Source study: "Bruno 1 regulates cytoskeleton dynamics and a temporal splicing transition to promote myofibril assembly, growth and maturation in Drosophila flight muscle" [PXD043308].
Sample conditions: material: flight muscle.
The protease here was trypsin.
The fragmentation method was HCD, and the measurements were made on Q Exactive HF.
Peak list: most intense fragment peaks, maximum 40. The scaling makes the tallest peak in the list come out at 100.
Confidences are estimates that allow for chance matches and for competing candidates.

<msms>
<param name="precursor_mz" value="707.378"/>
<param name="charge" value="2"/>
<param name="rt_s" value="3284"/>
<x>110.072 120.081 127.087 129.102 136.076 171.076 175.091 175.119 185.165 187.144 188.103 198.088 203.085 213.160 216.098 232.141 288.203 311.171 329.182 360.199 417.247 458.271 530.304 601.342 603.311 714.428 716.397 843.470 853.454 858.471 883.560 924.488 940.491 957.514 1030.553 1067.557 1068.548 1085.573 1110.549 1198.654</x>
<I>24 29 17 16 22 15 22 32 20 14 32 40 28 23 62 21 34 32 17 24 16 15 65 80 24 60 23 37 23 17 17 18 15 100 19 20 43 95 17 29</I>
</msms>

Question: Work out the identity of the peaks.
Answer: 175.119 y1 +R, 232.141 y2 +G, 360.199 y3 +Q, 530.304 y5 +GL, 601.342 y6 +A, 714.428 y7 +L, 843.470 y8 +E, 957.514 y9 +N, 1085.573 y10 +Q, 1198.654 y11 +I, 216.098 b2 +NT, 329.182 b3 +I, 940.491 y9-17, 1067.557 y10-18, 1068.548 y10-17, 198.088 b2-18, 311.171 b3-18, 188.103 a2

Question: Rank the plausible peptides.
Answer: NTIQNELAGLQGR 99%

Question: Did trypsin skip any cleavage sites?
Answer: None present.

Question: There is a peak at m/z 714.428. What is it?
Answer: The peak at m/z 714.428 comes from y7, that is, the last 7 residues (LAGLQGR), charge 1+.

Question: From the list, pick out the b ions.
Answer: b2 and b3.

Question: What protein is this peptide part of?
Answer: Embryonic polarity protein dorsal (dl, P15330), residues 598 to 610.